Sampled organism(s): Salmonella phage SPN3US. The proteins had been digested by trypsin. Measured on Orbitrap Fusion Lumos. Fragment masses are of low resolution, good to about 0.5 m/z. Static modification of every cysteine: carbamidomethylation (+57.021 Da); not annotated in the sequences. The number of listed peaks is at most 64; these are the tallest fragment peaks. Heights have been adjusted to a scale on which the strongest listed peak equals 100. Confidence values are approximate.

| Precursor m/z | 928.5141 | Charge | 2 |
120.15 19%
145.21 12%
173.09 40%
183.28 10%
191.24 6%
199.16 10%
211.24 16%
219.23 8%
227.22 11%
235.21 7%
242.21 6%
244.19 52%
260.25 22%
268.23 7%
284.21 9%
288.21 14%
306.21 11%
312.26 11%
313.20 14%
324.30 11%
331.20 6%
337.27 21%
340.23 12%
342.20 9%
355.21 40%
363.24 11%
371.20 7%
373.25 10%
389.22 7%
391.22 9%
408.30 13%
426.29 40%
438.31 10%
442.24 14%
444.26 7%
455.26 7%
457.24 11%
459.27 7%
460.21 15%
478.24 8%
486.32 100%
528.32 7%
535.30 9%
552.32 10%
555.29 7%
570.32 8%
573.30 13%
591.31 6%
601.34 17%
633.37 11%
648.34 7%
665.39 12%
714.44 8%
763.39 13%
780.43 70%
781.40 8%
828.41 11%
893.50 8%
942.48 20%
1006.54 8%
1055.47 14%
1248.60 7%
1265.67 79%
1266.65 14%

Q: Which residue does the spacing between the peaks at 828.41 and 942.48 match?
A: The residue matching the gap of 114.07 is asparagine (N), residue mass 114.04.

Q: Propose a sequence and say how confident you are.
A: TAAFSLPLLNNLDPELK
Confidence in the match: confident
Runners-up: none

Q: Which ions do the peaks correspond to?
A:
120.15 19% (F immonium)
145.21 12% (a2)
173.09 40% (b2)
183.28 10% (unassigned)
191.24 6% (unassigned)
199.16 10% (unassigned)
211.24 16% (unassigned)
219.23 8% (unassigned)
227.22 11% (unassigned)
235.21 7% (unassigned)
242.21 6% (y2-H2O)
244.19 52% (b3)
260.25 22% (y2)
268.23 7% (unassigned)
284.21 9% (unassigned)
288.21 14% (unassigned)
306.21 11% (unassigned)
312.26 11% (unassigned)
313.20 14% (unassigned)
324.30 11% (unassigned)
331.20 6% (unassigned)
337.27 21% (unassigned)
340.23 12% (unassigned)
342.20 9% (unassigned)
355.21 40% (unassigned)
363.24 11% (a4)
371.20 7% (y3-H2O)
373.25 10% (b4-H2O)
389.22 7% (y3)
391.22 9% (b4)
408.30 13% (unassigned)
426.29 40% (unassigned)
438.31 10% (unassigned)
442.24 14% (unassigned)
444.26 7% (unassigned)
455.26 7% (unassigned)
457.24 11% (unassigned)
459.27 7% (unassigned)
460.21 15% (b5-H2O)
478.24 8% (b5)
486.32 100% (y4)
528.32 7% (y9++)
535.30 9% (unassigned)
552.32 10% (unassigned)
555.29 7% (unassigned)
570.32 8% (unassigned)
573.30 13% (b6-H2O)
591.31 6% (b6)
601.34 17% (y5)
633.37 11% (y11++)
648.34 7% (unassigned)
665.39 12% (unassigned)
714.44 8% (y6)
763.39 13% (unassigned)
780.43 70% (unassigned)
781.40 8% (unassigned)
828.41 11% (y7)
893.50 8% (unassigned)
942.48 20% (y8)
1006.54 8% (unassigned)
1055.47 14% (y9)
1248.60 7% (y11-NH3)
1265.67 79% (y11)
1266.65 14% (y11 isotope)

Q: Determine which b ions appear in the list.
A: b2, b3, b4, b5 and b6.

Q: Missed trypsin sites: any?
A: No, none.